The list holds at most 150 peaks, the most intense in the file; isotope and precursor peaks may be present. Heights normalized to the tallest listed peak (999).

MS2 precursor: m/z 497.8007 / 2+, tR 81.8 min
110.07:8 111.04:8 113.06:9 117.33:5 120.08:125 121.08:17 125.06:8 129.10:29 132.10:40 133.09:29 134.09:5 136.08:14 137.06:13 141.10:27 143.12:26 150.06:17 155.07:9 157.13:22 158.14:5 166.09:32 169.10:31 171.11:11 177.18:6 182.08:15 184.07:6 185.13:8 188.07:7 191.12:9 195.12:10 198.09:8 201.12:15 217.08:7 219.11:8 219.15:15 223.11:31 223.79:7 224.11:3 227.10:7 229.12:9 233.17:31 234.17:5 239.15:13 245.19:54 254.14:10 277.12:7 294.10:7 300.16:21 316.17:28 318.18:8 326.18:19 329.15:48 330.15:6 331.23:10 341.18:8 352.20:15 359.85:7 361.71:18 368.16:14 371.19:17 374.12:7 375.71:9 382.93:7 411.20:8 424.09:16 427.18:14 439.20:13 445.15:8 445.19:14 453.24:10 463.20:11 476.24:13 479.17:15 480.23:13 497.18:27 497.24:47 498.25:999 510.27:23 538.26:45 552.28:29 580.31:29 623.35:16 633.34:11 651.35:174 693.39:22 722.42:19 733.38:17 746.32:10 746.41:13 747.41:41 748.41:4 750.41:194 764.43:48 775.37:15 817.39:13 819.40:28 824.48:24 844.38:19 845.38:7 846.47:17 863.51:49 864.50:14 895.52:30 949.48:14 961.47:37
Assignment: VAETHIVLL
Conf.: very strong
Alternative assignments: n/a
Modifications: none | Molecular formula: C46H79N11O13 | Monoisotopic mass: 993.5859 Da | Matched intensity: 24% | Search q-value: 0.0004 | Protein: Dolichyl-diphosphooligosaccharide--protein glycosyltransferase subunit MAGT1 (MAGT1, Q9H0U3) | Residues whose order the peaks leave open: T4-H5
Ions assigned:
b_7	750.41
b_6	651.35
y_2	245.19
b_5	538.26
y_1	132.10
y_8	895.52
a_2	143.12
y_7	824.48
a_5	510.27
b_3	300.16
b_6^2	326.18
a_7	722.42
a_6	623.35
internal-THI	352.20
internal-ETH	368.16
internal-AETH	439.20
b_6-H2O	633.34
b_2	171.11
b_7^2	375.71
immonium H	110.07

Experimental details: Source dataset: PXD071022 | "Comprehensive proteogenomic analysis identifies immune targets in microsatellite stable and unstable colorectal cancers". The biological source of the sample is Homo sapiens. Sample details: material: primary tumor tissue (rectum); clinical group: rectum adenocarcinoma; extract: HLA class I peptides (W6/32 immunoprecipitation). The peptides were measured without protease digestion. Spectrometer: Orbitrap Ascend.